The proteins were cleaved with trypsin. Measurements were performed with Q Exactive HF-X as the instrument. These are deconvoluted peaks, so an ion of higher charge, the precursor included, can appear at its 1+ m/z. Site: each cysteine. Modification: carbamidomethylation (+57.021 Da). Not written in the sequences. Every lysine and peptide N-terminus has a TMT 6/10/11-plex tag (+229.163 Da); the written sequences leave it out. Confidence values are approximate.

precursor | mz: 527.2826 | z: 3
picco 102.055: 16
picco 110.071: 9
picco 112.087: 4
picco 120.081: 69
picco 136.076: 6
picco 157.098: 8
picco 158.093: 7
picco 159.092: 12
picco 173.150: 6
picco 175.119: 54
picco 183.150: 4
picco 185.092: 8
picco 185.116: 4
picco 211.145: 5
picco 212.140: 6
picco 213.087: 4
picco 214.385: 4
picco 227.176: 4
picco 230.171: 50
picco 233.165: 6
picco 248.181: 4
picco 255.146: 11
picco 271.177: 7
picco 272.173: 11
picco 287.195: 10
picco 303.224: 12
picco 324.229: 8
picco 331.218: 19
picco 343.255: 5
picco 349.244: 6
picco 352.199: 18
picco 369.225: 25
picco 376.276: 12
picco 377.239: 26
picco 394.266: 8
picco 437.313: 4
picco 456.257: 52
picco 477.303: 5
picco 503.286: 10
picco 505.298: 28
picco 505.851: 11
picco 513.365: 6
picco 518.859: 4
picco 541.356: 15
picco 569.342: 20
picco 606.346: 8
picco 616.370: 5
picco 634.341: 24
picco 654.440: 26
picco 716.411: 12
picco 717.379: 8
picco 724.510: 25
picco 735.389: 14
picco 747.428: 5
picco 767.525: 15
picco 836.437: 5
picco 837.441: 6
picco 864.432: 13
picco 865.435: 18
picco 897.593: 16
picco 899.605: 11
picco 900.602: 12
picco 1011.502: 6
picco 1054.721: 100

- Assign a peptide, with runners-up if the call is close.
  FQETEFLSPPR (confidence 99%)

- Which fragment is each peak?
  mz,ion
102.055,imm. E
112.087,imm. R-NH3
120.081,imm. F
157.098,int SP-CO
158.093,y1-NH3
175.119,y1
185.092,int SP
185.116,y3²⁺
230.171,whole tag
255.146,y2-NH3
272.173,y2
349.244,a1
352.199,y3-NH3
369.225,y3
377.239,b1
456.257,y4
477.303,a2
505.298,b2
569.342,y5
606.346,a3
634.341,b3
716.411,y6
717.379,b4-H2O
735.389,b4
836.437,a5
864.432,b5
1011.502,b6

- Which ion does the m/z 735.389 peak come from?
  m/z 735.389 is identified as b4, representing the first 4 residues (FQET), charge 1+.

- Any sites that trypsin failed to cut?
  No.

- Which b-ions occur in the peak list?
  b1, b2, b3, b4, b5 and b6.